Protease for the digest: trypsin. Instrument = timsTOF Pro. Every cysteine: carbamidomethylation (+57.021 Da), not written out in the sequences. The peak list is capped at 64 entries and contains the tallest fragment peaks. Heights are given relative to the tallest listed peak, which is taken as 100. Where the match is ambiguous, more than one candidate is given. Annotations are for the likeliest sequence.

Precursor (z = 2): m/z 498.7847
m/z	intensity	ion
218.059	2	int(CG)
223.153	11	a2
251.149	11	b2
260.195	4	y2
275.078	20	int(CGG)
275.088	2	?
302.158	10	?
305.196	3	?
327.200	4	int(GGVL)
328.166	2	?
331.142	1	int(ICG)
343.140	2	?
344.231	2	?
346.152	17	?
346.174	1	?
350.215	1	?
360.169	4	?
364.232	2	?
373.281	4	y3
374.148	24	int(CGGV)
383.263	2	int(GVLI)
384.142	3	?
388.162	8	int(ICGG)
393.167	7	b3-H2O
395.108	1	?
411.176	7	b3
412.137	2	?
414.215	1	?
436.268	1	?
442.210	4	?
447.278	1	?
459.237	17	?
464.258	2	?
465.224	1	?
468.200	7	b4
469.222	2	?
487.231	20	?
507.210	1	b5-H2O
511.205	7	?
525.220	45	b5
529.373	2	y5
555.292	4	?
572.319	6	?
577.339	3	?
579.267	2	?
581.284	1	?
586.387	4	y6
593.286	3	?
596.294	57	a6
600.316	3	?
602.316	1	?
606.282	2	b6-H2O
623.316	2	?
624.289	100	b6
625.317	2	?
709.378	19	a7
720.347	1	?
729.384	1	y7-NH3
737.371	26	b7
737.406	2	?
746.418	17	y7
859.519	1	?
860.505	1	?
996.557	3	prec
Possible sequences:
* HICGGVLIK, probability 99%
Modifications: only the fixed ones; Molecular formula: C44H77N13O11S; Explained intensity: 73%; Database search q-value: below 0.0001; Stretches of unproven order: H1-I2, I8-K9